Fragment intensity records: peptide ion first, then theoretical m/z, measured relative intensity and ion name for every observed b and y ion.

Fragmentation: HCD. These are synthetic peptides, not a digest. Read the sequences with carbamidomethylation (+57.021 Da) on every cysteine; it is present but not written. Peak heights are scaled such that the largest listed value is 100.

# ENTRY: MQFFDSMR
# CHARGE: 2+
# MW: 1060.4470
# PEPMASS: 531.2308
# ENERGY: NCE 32
175.119 : 12 (y1)
260.106 : 40 (b2)
306.159 : 2 (y2)
328.147 : 2 (y5++)
393.191 : 26 (y3)
407.175 : 5 (b3)
508.218 : 17 (y4)
655.287 : 33 (y5)
802.355 : 100 (y6)
930.414 : 12 (y7)

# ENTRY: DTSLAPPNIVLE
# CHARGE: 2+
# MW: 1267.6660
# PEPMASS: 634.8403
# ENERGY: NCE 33
148.060 : 43 (y1)
217.082 : 17 (b2)
261.145 : 68 (y2)
304.114 : 16 (b3)
360.213 : 2 (y3)
417.198 : 15 (b4)
488.235 : 20 (b5)
585.288 : 2 (b6)
682.341 : 1 (b7)
684.393 : 5 (y6)
781.445 : 100 (y7)
796.384 : 13 (b8)
852.483 : 4 (y8)
909.468 : 15 (b9)
1008.536 : 5 (b10)

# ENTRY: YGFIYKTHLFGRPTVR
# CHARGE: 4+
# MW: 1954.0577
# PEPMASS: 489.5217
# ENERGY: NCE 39
175.119 : 72 (y1)
221.092 : 19 (b2)
361.545 : 4 (y9+++)
368.160 : 4 (b3)
416.743 : 14 (y7++)
437.926 : 7 (y11+++)
472.288 : 29 (y4)
473.285 : 33 (y8++)
492.281 : 5 (y12+++)
529.975 : 6 (y13+++)
541.815 : 42 (y9++)
592.338 : 100 (y10++)
656.386 : 71 (y11++)
685.410 : 4 (y6)
737.917 : 74 (y12++)
794.460 : 15 (y13++)
832.479 : 4 (y7)
945.563 : 4 (y8)

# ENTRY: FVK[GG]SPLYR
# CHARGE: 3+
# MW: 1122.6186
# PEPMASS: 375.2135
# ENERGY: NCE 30
175.119 : 27 (y1)
247.144 : 15 (b2)
274.663 : 27 (y4++)
318.179 : 2 (y5++)
338.182 : 89 (y2)
451.266 : 55 (y3)
489.282 : 4 (b3)
548.319 : 100 (y4)
576.314 : 6 (b4)
635.351 : 50 (y5)
877.489 : 2 (y6)

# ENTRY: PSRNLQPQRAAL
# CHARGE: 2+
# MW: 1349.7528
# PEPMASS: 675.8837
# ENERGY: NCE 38
132.102 : 8 (y1)
185.092 : 16 (b2)
203.139 : 14 (y2)
341.193 : 29 (b3)
397.219 : 12 (b7++)
430.277 : 10 (y4)
455.236 : 16 (b4)
539.299 : 39 (b9++)
568.320 : 20 (b5)
574.818 : 12 (b10++)
583.841 : 27 (y10++)
610.336 : 41 (b11++)
655.389 : 100 (y6)
696.379 : 100 (b6)
783.447 : 29 (y7)
896.531 : 24 (y8)
1010.574 : 39 (y9)

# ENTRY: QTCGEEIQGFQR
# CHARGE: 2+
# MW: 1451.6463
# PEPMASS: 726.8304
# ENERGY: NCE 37
175.119 : 37 (y1)
230.114 : 18 (b2)
303.178 : 18 (y2)
390.144 : 2 (b3)
450.246 : 11 (y3)
507.267 : 92 (y4)
635.326 : 100 (y5)
748.410 : 83 (y6)
877.453 : 92 (y7)
1006.495 : 25 (y8)
1063.517 : 86 (y9)
1223.547 : 91 (y10)
1324.595 : 14 (y11)

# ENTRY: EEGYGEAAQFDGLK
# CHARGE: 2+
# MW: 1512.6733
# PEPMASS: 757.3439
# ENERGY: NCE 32
147.113 : 16 (y1)
259.092 : 23 (b2)
260.197 : 4 (y2)
316.114 : 25 (b3)
317.218 : 36 (y3)
432.245 : 23 (y4)
479.177 : 3 (b4)
536.199 : 1 (b5)
579.314 : 40 (y5)
599.791 : 1 (y11++)
707.372 : 26 (y6)
778.409 : 52 (y7)
849.446 : 72 (y8)
978.489 : 23 (y9)
1035.510 : 100 (y10)
1198.574 : 11 (y11)
1255.595 : 26 (y12)

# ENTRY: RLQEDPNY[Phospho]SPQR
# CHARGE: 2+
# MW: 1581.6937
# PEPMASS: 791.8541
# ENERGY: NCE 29
175.119 : 8 (y1)
270.192 : 5 (b2)
398.251 : 4 (b3)
400.230 : 5 (y3)
487.262 : 5 (y4)
527.294 : 10 (b4)
642.321 : 100 (b5)
730.292 : 1 (y5)
941.388 : 98 (y7)
1056.415 : 7 (y8)
1096.446 : 5 (b8)
1183.478 : 7 (b9)
1408.589 : 5 (b11)
1426.600 : 2 (y11)

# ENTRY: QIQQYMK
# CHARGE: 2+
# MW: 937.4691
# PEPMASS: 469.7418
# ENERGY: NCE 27
147.113 : 77 (y1)
242.150 : 21 (b2)
278.153 : 55 (y2)
349.171 : 13 (y5++)
370.208 : 15 (b3)
405.713 : 4 (y6++)
441.217 : 63 (y3)
498.267 : 4 (b4)
569.275 : 71 (y4)
661.330 : 4 (b5)
697.334 : 100 (y5)
792.371 : 4 (b6)
810.418 : 15 (y6)

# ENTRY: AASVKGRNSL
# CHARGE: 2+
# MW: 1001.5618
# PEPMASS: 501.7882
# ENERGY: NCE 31
132.102 : 2 (y1)
143.081 : 24 (b2)
219.134 : 2 (y2)
230.114 : 29 (b3)
329.182 : 7 (b4)
335.703 : 2 (b7++)
337.701 : 18 (y6++)
387.235 : 12 (y7++)
392.725 : 5 (b8++)
430.751 : 51 (y8++)
436.241 : 9 (b9++)
466.270 : 32 (y9++)
489.278 : 2 (y4)
546.299 : 80 (y5)
674.394 : 100 (y6)
773.463 : 22 (y7)
860.495 : 46 (y8)
931.532 : 3 (y9)

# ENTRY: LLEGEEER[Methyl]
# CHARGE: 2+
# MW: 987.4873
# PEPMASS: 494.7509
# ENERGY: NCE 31
189.135 : 9 (y1)
227.175 : 23 (b2)
318.177 : 9 (y2)
356.218 : 1 (b3)
438.209 : 2 (y7++)
447.220 : 8 (y3)
576.262 : 4 (y4)
633.284 : 46 (y5)
762.326 : 100 (y6)
875.411 : 18 (y7)

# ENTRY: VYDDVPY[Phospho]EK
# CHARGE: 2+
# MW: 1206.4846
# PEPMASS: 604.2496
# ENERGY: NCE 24
263.139 : 29 (b2)
378.166 : 11 (b3)
493.193 : 25 (b4)
519.185 : 2 (y3)
554.715 : 14 (y8++)
592.261 : 11 (b5)
616.238 : 99 (y4)
715.306 : 18 (y5)
830.333 : 20 (y6)
945.360 : 100 (y7)
1108.423 : 18 (y8)